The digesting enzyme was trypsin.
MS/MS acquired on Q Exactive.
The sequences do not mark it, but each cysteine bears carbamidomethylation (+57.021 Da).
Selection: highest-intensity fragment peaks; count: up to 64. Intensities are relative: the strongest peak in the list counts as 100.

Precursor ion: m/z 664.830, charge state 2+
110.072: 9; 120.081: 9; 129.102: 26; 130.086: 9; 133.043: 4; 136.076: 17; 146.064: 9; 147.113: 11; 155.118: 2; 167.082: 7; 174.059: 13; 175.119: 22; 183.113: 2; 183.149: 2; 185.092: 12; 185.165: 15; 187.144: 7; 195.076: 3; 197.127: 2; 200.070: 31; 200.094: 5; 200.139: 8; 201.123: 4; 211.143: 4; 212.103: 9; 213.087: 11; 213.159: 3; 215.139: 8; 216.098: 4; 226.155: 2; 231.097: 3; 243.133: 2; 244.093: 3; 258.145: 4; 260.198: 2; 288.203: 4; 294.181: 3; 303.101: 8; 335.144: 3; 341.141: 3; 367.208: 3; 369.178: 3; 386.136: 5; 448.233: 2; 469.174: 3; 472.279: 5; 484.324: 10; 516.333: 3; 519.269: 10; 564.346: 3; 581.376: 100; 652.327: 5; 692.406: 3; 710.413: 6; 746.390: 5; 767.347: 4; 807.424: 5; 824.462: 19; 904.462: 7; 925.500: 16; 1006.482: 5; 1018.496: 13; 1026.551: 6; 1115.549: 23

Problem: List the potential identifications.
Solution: [Acetyl]-METTNEPPVIR (confident, 99%)

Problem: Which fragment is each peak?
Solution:
a(1)+	146.06
b(1)+	174.06
y(1)+	175.12
int(VI-CO)	185.17
int(PV)	197.13
int(ET-H2O)	213.09
int(VI)	213.16
int(TN)	216.10
int(ET)	231.10
int(NE)	244.09
y(2)+	288.20
int(PPV)	294.18
b(2)+	303.10
b(3)-H2O+	386.14
y(4)+	484.32
y(5)-NH3+	564.35
y(5)+	581.38
y(6)-H2O+	692.41
y(6)+	710.41
y(7)+	824.46
y(9)+	1026.55

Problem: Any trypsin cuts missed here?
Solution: None.

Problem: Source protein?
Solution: ABC transporter G family member 20 (LOC724865, A0A7M7MVG7), residues 1 to 11.